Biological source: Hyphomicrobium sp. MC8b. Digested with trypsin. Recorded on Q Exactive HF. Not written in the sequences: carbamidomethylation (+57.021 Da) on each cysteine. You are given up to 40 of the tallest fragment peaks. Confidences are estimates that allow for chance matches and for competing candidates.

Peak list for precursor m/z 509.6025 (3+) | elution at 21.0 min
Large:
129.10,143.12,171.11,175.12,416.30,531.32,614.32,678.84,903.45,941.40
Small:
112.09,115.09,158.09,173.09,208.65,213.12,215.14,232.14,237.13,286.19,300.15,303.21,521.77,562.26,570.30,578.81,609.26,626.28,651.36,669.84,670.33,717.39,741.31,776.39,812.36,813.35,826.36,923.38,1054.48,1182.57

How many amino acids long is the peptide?
Peptide length = 14 residues.

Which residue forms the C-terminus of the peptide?
That is arginine (R).

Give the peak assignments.
* 175.12 = y1 +R
* 303.21 = y2 +K
* 416.30 = y3 +L
* 208.65 = y3++
* 531.32 = y4 +D
* 717.39 = y6 +AD
* 903.45 = y8 +GE
* 578.81 = y10++ +PR
* 614.32 = y11++ +A
* 678.84 = y12++ +E
* 171.11 = b2 +GI
* 300.15 = b3 +E
* 158.09 = y1-NH3
* 286.19 = y2-NH3
* 521.77 = y9-NH3++
* 570.30 = y10-NH3++
* 669.84 = y12-H2O++
* 670.33 = y12-NH3++
* 143.12 = a2
* 112.09 = imm. R-NH3

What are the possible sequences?
GIEAPRGEADDLKR, 99%

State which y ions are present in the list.
y1, y2, y3, y4, y6, y8, y10, y11 and y12.